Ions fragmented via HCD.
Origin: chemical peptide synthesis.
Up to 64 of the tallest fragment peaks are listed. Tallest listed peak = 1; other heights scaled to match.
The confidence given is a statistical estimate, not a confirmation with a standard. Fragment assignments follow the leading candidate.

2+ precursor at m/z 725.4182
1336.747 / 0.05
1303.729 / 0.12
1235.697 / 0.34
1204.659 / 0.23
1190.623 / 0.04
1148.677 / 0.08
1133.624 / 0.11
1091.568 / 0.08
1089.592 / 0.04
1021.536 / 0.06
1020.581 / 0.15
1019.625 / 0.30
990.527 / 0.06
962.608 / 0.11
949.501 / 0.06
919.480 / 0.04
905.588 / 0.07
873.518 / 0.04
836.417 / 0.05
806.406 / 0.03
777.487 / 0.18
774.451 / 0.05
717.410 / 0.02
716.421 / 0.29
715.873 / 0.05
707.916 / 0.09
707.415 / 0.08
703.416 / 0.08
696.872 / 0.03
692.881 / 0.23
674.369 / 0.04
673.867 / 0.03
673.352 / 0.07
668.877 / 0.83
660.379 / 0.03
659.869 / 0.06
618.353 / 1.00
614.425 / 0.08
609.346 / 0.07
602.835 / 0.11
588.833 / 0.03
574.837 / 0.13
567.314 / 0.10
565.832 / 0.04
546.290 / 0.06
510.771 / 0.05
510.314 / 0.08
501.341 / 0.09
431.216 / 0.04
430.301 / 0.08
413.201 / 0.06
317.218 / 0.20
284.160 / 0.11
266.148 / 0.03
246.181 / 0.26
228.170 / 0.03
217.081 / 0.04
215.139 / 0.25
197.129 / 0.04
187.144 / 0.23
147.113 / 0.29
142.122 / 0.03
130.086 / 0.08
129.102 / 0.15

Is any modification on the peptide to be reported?
The answer is no.

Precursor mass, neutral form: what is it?
Neutral mass: 1448.822 Da; formula: (m/z − 1.00728) × 2.

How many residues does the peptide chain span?
Number of residues: 14.

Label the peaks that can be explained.
y1-H2O 129.102
y1-NH3 130.086
y1 147.113
a2 187.144
b2-H2O 197.129
b2 215.139
internal-SE 217.081
y2-H2O 228.170
y2 246.181
b3-H2O 284.160
y3 317.218
b4-H2O 413.201
y4 430.301
b4 431.216
y5 501.341
y10 2+ 510.314
b10 2+ 510.771
y11-H2O 2+ 565.832
b11 2+ 567.314
y11 2+ 574.837
b12 2+ 602.835
y12-H2O 2+ 609.346
y6 614.425
y12 2+ 618.353
y13-H2O 2+ 659.869
y13 2+ 668.877
b7 673.352
precursor-H2O 2+ 716.421
y7 777.487
b8 836.417
y8 905.588
b9 949.501
y9 962.608
y10 1019.625
b11 1133.624
y11 1148.677
b12 1204.659
y12 1235.697
b13 1303.729
y13 1336.747

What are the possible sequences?
ITSEGGKYLALAVK, very high, 99%

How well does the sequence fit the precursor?
Error -1.4 ppm vs. calculated m/z 725.4192.

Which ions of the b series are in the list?
b2, b4, b7, b8, b9, b10, b11, b12 and b13.

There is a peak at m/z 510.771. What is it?
The ion at m/z 510.771 is b10 2+, corresponding to the first 10 residues (ITSEGGKYLA), charge 2+.

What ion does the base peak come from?
Peak m/z 618.353 -> y12 2+: the last 12 residues (SEGGKYLALAVK), charge 2+.